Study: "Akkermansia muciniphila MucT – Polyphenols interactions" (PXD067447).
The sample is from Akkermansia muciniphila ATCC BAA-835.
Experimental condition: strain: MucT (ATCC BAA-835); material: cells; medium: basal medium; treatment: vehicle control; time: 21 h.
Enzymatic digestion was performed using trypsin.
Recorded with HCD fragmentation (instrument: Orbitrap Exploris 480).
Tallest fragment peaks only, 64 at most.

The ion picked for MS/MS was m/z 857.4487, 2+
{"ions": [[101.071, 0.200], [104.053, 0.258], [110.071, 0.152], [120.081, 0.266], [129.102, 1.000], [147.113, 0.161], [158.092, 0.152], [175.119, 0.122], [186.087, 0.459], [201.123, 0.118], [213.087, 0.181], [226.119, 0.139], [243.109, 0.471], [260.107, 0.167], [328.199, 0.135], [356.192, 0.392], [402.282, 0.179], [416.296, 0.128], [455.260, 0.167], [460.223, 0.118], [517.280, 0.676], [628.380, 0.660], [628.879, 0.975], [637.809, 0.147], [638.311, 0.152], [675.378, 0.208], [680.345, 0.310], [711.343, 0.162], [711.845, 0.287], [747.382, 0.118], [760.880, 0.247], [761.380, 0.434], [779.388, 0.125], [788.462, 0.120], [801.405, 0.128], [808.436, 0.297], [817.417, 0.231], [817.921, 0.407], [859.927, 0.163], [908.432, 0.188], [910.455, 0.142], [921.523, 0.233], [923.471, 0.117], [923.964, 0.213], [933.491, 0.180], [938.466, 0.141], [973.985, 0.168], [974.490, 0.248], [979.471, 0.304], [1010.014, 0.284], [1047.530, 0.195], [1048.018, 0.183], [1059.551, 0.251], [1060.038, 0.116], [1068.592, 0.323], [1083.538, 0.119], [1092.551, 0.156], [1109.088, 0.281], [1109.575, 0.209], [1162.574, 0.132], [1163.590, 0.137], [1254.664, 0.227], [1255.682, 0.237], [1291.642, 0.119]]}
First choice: LSMQWFLKYPC(pam)VK [0.70]
Observed mass: 1712.883 Da
Annotation: 101.071 (Imm-Q), 104.053 (Imm-M), 120.081 (Imm-F), 129.102 (y1-H2O+), 147.113 (y1+), 201.123 (b2+), 460.223 (b4+), 517.280 (y4+), 680.345 (y5+), 808.436 (y6+), 921.523 (y7+), 1068.592 (y8+), 1254.664 (y9+)